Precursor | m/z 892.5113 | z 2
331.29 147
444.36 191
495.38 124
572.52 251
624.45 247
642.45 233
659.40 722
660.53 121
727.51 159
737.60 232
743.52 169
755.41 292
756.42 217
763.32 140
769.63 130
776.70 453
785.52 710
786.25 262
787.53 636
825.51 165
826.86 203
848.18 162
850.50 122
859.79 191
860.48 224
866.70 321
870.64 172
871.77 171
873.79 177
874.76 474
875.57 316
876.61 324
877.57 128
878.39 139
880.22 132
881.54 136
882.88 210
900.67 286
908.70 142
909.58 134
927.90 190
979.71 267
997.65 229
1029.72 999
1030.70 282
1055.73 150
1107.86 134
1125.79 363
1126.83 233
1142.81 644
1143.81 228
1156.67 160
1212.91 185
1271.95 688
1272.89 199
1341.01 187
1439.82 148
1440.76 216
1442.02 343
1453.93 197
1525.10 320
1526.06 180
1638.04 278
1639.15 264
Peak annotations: 331.29 (y3) | 444.36 (y4) | 572.52 (y5) | 659.40 (y6) | 787.53 (y7) | 900.67 (y8) | 1029.72 (y9) | 1142.81 (y10) | 1271.95 (y11) | 1442.02 (y13) | 785.52 (y14++) | 642.45 (b6) | 755.41 (b7) | 997.65 (b9) | 1125.79 (b10) | 1212.91 (b11) | 1341.01 (b12) | 1453.93 (b13) | 1525.10 (b14) | 1638.04 (b15) | 769.63 (y7-H2O) | 776.70 (y14-H2O++) | 495.38 (b5-H2O) | 624.45 (b6-H2O) | 737.60 (b7-H2O) | 866.70 (b8-H2O) | 979.71 (b9-H2O) | 1107.86 (b10-H2O) | 727.51 (a7) | 660.53 (y6 M+1) | 1030.70 (y9 M+1) | 1126.83 (b10 M+1) | 1143.81 (y10 M+1) | 1272.89 (y11 M+1) | 1526.06 (b14 M+1) | 1639.15 (b15 M+1)
Candidates, best first:
* TIQGLEIELQSQLALK (confident, 99%)
Formula: C79H138N20O26
Theoretical neutral mass: 1783.0091 Da
Share of listed intensity explained: 68%
Bonds covered: 13 of 15
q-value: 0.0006

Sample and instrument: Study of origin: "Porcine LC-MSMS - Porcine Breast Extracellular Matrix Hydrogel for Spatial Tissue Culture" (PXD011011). organism=Sus scrofa domesticus. Proteomic characterisation of the extracellular matrix extracted from decellularised porcine breast fatty tissue, used to make hydrogels and porous scaffolds for spatial culture of human breast cells. Decellularisation with detergents (conventional method versus a modified method) was followed by protein extraction with a urea/thiourea gradient and LC-MS/MS identification. Conditions of this sample: material: decellularized breast fatty tissue extracellular matrix. For digestion, trypsin was used. Data were collected on LTQ Orbitrap Elite. MS2 resolution: low (0.5 m/z tolerance).